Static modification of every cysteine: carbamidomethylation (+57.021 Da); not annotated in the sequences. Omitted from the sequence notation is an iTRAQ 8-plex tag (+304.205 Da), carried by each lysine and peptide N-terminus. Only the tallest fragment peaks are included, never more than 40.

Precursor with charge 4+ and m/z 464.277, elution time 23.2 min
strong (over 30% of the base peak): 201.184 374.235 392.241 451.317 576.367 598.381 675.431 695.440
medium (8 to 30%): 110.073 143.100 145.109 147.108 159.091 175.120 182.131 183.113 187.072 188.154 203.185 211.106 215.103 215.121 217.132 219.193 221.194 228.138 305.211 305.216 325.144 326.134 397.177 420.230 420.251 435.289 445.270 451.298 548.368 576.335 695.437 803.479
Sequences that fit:
1. SAIVQVDAAPFK [near certain, 99%]
Modifications: only the fixed ones | Elemental formula: C71[13C]14H140N20[15N]2O23 | Calculated mass: 1853.0872 Da | Backbone bonds with an ion: 7 of 11 | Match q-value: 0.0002 | Precursor neutral mass: 1853.079 Da
Fragment assignments: 187.072 internal DA | 215.103 internal VD | 305.211 tag ion | 392.241 b1 | 435.289 a2 | 445.270 b2-H2O | 451.317 y1 | 548.368 a3 | 576.367 b3 | 598.381 y2 | 675.431 b4 | 695.440 y3 | 803.479 b5

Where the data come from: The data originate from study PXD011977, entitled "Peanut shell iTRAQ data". The sample was taken from Arachis hypogaea. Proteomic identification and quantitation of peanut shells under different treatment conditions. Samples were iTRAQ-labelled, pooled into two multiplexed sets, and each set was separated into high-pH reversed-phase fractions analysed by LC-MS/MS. Sample conditions: run type: fraction series; material: shell; extract: high-pH reversed-phase peptide fraction; itraq channels: mixed treatment conditions. Digestion: trypsin. Spectra were acquired on TripleTOF 5600.